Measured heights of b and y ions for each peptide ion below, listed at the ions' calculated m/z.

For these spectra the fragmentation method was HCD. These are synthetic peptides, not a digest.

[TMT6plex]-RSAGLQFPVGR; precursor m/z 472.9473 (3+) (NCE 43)
175.1190 | 100 y1; 214.6344 | 8 y4^2+; 232.1404 | 18 y2; 237.1553 | 12 b2^2+; 301.1846 | 5 b4^2+; 331.2088 | 22 y3;
357.7266 | 10 b5^2+; 421.7559 | 92 b6^2+; 428.2616 | 93 y4; 495.2901 | 31 b7^2+; 543.8165 | 9 b8^2+; 575.3300 | 40 y5;
601.3619 | 7 b4; 703.3886 | 17 y6; 714.4460 | 15 b5; 816.4727 | 6 y7; 842.5046 | 18 b6; 873.4941 | 10 y8;
944.5312 | 17 y9

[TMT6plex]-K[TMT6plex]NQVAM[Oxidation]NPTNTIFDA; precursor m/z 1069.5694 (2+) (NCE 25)
352.1503 | 6 y3; 465.2344 | 2 y4; 566.2820 | 2 y5; 630.8604 | 18 b7^2+; 679.3868 | 3 b8^2+; 680.3250 | 2 y6;
729.9106 | 18 b9^2+; 786.9321 | 37 b10^2+; 837.4559 | 84 b11^2+; 878.4254 | 18 y8; 893.9979 | 100 b12^2+; 967.5321 | 49 b13^2+;
992.4683 | 4 y9; 999.6351 | 11 b5; 1025.0457 | 73 b14^2+; 1139.5038 | 1 y10; 1146.6705 | 7 b6; 1260.7135 | 16 b7;
1458.8140 | 3 b9; 1572.8568 | 1 b10

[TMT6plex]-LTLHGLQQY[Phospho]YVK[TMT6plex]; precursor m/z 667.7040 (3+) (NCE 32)
343.2543 | 15 b1; 347.7261 | 19 b4^2+; 376.2368 | 58 b5^2+; 376.2757 | 100 y1; 432.7789 | 41 b6^2+; 444.3019 | 10 b2;
475.3441 | 38 y2; 496.8082 | 75 b7^2+; 505.2515 | 9 y5^2+; 557.3860 | 33 b3; 569.2808 | 9 y6^2+; 638.4075 | 59 y3;
682.3523 | 41 b9^2+; 694.4449 | 29 b4; 722.8630 | 7 y9^2+; 751.4664 | 25 b5; 763.8839 | 12 b10^2+; 813.4182 | 5 b11^2+;
864.5505 | 28 b6; 881.4371 | 32 y4; 1009.4957 | 12 y5

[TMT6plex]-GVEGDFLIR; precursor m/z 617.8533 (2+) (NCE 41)
175.1190 | 63 y1; 287.1917 | 14 b1; 288.2030 | 7 y2; 386.2601 | 12 b2; 401.2871 | 5 y3; 515.3027 | 13 b3;
548.3555 | 67 y4; 572.3242 | 6 b4; 663.3824 | 2 y5; 687.3511 | 100 b5; 720.4039 | 14 y6; 834.4195 | 44 b6;
849.4465 | 6 y7; 947.5035 | 17 b7; 948.5149 | 6 y8

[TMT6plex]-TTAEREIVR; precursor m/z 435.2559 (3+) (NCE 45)
175.1190 | 100 y1; 274.1874 | 25 y2; 331.2179 | 31 b1; 387.2714 | 25 y3; 394.7268 | 27 b5^2+; 432.2656 | 49 b2;
436.7511 | 6 y7^2+; 459.2481 | 17 b6^2+; 503.3027 | 31 b3; 516.3140 | 30 y4; 632.3453 | 15 b4

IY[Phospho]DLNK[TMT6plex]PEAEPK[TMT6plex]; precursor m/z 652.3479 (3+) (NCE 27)
237.1679 | 4 y2^2+; 357.1210 | 17 b2; 376.2757 | 7 y1; 450.2554 | 55 y6^2+; 472.1479 | 20 b3; 473.3285 | 60 y2;
528.7701 | 100 b6^2+; 577.2964 | 3 b7^2+; 585.2320 | 10 b4; 602.3711 | 12 y3; 628.8843 | 29 y7^2+; 641.8177 | 9 b8^2+;
673.4082 | 16 y4; 677.3363 | 10 b9^2+; 685.9058 | 27 y8^2+; 699.2750 | 9 b5; 741.8576 | 21 b10^2+; 799.9614 | 18 y10^2+;
802.4508 | 5 y5; 899.5035 | 73 y6; 921.4761 | 7 y11^2+; 1056.5328 | 32 b6

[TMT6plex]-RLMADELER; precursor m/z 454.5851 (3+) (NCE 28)
175.1190 | 60 y1; 193.6393 | 8 b1^2+; 304.1616 | 7 y2; 315.7016 | 4 b3^2+; 331.1612 | 2 y5^2+; 351.2201 | 4 b4^2+;
386.2713 | 1 b1; 408.7336 | 100 b5^2+; 417.2456 | 24 y3; 473.2549 | 50 b6^2+; 529.7969 | 34 b7^2+; 546.2882 | 37 y4;
594.3182 | 71 b8^2+; 661.3151 | 17 y5; 732.3522 | 12 y6; 863.3928 | 3 y7; 945.5025 | 2 b6; 976.4768 | 2 y8

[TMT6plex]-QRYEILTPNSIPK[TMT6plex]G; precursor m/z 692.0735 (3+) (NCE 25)
265.6786 | 11 y3^2+; 403.7216 | 6 b4^2+; 433.2972 | 3 y2; 460.2636 | 5 b5^2+; 471.2845 | 30 y7^2+; 516.8056 | 15 b6^2+;
521.8083 | 7 y8^2+; 530.3500 | 100 y3; 567.3295 | 42 b7^2+; 643.4340 | 6 y4; 672.8773 | 7 b9^2+; 677.3932 | 3 b3;
716.3933 | 20 b10^2+; 730.4661 | 5 y5; 772.9354 | 26 b11^2+; 844.5090 | 4 y6; 941.5618 | 21 y7; 1032.6040 | 6 b6;
1133.6516 | 12 b7; 1544.8634 | 2 b11

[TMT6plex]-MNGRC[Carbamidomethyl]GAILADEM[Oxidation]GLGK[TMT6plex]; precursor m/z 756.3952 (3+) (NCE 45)
344.6917 | 16 b4^2+; 361.2107 | 23 b1; 376.2757 | 60 y1; 433.2972 | 100 y2; 453.2178 | 14 b6^2+; 475.2536 | 36 b2;
488.7364 | 36 b7^2+; 532.2751 | 27 b3; 545.2784 | 31 b8^2+; 546.3813 | 23 y3; 601.8204 | 19 b9^2+; 603.4027 | 42 y4;
637.3390 | 10 b10^2+; 646.3601 | 17 y10^2+; 694.8524 | 61 b11^2+; 976.4654 | 13 b7

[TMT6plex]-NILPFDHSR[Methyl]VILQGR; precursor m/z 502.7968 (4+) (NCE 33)
175.1190 | 2 y1; 344.2131 | 20 b1; 360.1990 | 1 y3; 360.5526 | 3 y9^3+; 398.8949 | 1 y10^3+; 457.2972 | 74 b2;
471.7958 | 4 y8^2+; 473.2831 | 2 y4; 480.2686 | 20 y12^3+; 540.3253 | 27 y9^2+; 570.3813 | 20 b3; 597.8387 | 17 y10^2+;
662.3722 | 2 b9^2+; 671.3729 | 23 y11^2+; 685.4355 | 1 y6; 719.8993 | 100 y12^2+; 929.5294 | 1 b6

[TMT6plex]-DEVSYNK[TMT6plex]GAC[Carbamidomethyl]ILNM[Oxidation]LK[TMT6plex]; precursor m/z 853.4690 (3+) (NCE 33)
345.1971 | 83 b1; 376.2757 | 100 y1; 474.2397 | 86 b2; 489.3598 | 42 y2; 573.3082 | 42 b3; 636.3952 | 4 y3;
647.8558 | 31 b7^2+; 660.3402 | 29 b4; 676.3665 | 27 b8^2+; 711.8851 | 38 b9^2+; 750.4381 | 8 y4; 791.9004 | 93 b10^2+;
811.4803 | 4 y10^2+; 823.4035 | 18 b5; 848.4424 | 62 b11^2+; 863.5222 | 6 y5; 868.5018 | 2 y11^2+; 904.9845 | 36 b12^2+;
937.4465 | 19 b6; 962.0059 | 44 b13^2+; 993.5494 | 3 y13^2+; 1035.5237 | 5 b14^2+; 1092.0657 | 3 b15^2+; 1351.7258 | 4 b8;
1422.7629 | 3 b9; 1923.0046 | 3 b13